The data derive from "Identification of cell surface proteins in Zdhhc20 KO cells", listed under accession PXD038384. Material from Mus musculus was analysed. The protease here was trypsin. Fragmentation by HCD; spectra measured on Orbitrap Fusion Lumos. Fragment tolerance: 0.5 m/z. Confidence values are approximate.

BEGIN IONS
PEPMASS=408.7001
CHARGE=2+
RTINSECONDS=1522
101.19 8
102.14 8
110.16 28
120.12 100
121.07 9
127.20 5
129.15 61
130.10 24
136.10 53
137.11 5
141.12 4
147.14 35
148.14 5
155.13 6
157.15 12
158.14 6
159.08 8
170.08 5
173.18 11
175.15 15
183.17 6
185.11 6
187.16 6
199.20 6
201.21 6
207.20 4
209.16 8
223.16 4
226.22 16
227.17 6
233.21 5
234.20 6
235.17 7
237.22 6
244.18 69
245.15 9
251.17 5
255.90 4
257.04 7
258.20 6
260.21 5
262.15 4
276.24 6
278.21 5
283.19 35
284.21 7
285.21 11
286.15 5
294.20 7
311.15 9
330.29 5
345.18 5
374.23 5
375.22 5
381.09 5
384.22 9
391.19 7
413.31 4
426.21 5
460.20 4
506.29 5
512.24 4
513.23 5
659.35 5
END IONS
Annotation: y1 at 147.14, b3 at 345.18, y1-H2O at 129.15, a1 at 101.19, b2-H2O or y2-H2O at 226.22, y2 or b2 at 244.18
Peptide: QDTMPPK, 35%; KDHSSSR, 30%; something else, 35%
More than one sequence is compatible with the scan.
Measured neutral mass: 815.386 Da